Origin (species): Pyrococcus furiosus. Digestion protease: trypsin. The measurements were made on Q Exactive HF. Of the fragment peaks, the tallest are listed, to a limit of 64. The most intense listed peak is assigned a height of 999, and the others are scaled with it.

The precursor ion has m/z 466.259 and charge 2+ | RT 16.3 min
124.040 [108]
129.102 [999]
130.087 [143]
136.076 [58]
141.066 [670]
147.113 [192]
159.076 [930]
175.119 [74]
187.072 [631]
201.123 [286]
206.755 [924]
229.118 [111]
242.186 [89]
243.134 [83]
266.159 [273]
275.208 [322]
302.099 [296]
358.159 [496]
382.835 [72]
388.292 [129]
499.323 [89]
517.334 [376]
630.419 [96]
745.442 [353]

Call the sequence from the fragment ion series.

The precursor is at m/z 466.259, its charge is 2+, and its neutral mass is 930.503 Da.

y fragments, read from the C-terminus, starting with one water and one proton (19.018):
y1 147.113: +128.095 = K
y2 275.208: +128.095 = K
y3 388.292: +113.084 = L/I
y4 517.334: +129.042 = E
y5 630.419: +113.085 = L/I
y6 745.442: +115.023 = D
From the final y ion to the whole peptide (MH+): 186.07 = tentatively W, or A + D, or E + G, order unknown

The b ions, taken from the N-terminus, build up from a proton (1.007):
b ion 187.072: +186.065 = tentatively W, or A + D, or E + G, order unknown
b ion 302.099: +115.027 = D

The steps fix (186.065 Da)DLELKK, where a mass stands for residues that they leave open. I and L are not distinguished.

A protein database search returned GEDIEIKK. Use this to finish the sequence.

The gap of 186.065 is GE, calculated 186.064.
Whole peptide: calculated 930.502 Da, measured 930.503.

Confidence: high
Fragment annotation:
m/z 129.102: y1-H2O
m/z 130.087: y1-NH3
m/z 147.113: y1
m/z 159.076: a2
m/z 187.072: b2
m/z 201.123: int DI-CO
m/z 229.118: int DI
m/z 242.186: int IK
m/z 243.134: int IE
m/z 275.208: y2
m/z 302.099: b3
m/z 358.159: int EDI
m/z 388.292: y3
m/z 499.323: y4-H2O
m/z 517.334: y4
m/z 630.419: y5
m/z 745.442: y6